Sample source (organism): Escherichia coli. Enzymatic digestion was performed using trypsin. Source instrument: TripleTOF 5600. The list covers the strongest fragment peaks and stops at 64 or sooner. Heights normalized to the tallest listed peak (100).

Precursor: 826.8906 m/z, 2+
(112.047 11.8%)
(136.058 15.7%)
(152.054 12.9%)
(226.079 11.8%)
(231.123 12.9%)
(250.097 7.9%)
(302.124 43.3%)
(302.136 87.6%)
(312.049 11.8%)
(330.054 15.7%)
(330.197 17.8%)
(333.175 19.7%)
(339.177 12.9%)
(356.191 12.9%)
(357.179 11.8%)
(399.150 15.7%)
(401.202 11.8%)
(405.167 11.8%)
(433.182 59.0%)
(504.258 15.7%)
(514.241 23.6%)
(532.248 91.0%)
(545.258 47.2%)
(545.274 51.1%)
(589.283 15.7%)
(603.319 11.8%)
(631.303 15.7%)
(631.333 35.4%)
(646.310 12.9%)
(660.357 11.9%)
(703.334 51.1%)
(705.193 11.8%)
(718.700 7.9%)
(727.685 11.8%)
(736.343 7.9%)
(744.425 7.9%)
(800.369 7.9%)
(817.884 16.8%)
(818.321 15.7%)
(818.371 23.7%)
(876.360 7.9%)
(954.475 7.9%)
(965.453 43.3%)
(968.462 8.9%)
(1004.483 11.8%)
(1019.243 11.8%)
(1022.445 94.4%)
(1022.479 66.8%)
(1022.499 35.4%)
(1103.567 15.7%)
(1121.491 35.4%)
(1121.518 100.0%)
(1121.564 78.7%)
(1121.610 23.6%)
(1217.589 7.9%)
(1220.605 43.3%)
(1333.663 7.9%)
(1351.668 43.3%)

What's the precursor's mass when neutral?
That works out to 1651.767 Da: (m/z − 1.00728) × 2.

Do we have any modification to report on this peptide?
No reportable modification.

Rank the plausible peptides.
SDVMVVGFDGTPDGEK
Confidence: 99%

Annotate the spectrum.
{"302.14": "b3", "333.18": "y3", "399.15": "internal PDGE", "433.18": "b4", "514.24": "b5-H2O", "532.25": "b5", "545.26": "y5", "603.32": "a6", "631.30": "b6", "646.31": "y6", "703.33": "y7", "817.88": "parent-H2O^2", "818.37": "parent-NH3^2", "1022.45": "y10", "1121.52": "y11", "1220.61": "y12"}

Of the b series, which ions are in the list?
b3, b4, b5 and b6.

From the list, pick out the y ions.
y3, y5, y6, y7, y10, y11 and y12.